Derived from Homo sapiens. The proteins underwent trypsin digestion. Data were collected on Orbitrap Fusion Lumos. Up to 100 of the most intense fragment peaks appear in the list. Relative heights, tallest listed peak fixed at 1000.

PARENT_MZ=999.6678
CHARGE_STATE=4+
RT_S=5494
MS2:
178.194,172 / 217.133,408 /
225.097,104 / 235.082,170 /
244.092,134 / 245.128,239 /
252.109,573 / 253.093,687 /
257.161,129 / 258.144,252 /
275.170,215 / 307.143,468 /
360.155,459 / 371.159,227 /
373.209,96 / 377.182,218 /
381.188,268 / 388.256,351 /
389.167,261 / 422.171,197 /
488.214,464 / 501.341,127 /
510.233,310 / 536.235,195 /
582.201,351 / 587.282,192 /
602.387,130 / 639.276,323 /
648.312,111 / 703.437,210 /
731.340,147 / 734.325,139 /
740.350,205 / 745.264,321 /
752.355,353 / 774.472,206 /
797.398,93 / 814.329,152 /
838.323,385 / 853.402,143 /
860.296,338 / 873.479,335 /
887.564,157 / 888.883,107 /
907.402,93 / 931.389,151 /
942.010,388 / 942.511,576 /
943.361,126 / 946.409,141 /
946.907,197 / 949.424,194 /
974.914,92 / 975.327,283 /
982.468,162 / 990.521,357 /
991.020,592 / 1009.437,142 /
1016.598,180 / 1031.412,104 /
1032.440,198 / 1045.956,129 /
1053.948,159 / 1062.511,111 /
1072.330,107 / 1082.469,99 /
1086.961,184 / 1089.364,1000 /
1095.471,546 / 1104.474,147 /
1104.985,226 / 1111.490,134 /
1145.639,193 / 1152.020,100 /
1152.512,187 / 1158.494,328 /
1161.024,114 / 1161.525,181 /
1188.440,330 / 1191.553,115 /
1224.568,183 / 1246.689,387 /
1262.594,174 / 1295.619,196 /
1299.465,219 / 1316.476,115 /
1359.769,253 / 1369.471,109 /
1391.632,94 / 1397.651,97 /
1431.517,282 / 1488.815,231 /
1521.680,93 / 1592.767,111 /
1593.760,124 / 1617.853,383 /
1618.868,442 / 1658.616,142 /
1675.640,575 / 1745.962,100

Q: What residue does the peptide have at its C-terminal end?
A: Lysine (K)

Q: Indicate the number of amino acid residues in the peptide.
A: Its length is 33 residues.

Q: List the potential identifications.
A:
* NHHFYDESKPFTC(cam)LDGSATIPFDQVNDDYC(cam)DC(cam)K (99%)

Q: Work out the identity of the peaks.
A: 235.08 -> b2-NH3, 252.11 -> b2, 307.14 -> y2, 360.16 -> int. PFD, 371.16 -> b3-H2O, 373.21 -> int. SATI, 389.17 -> b3, 422.17 -> y3, 488.21 -> int. PFDQ, 536.24 -> b4, 582.20 -> y4, 587.28 -> int. PFDQV, 745.26 -> y5, 814.33 -> b6, 838.32 -> y13++, 860.30 -> y6, 888.88 -> b14++, 943.36 -> b7, 946.41 -> b15++, 946.91 -> b15++ isotope, 974.91 -> b16++, 975.33 -> y7, 1009.44 -> b17-H2O++, 1053.95 -> b18++, 1072.33 -> y8-NH3, 1089.36 -> y8, 1095.47 -> b19-H2O++, 1104.47 -> b19++, 1104.99 -> b19++ isotope, 1152.02 -> b20-H2O++, 1152.51 -> b20-NH3++, 1158.49 -> b9, 1161.02 -> b20++, 1161.53 -> b20++ isotope, 1188.44 -> y9, 1299.47 -> y10-NH3, 1316.48 -> y10, 1431.52 -> y11, 1658.62 -> y13-NH3, 1675.64 -> y13

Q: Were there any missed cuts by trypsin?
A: No.

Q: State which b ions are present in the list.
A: b2, b3, b4, b6, b7, b9, b14, b15, b16, b18, b19 and b20.

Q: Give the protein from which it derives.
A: Glucosidase 2 subunit beta (PRKCSH, P14314), residues 27 to 59.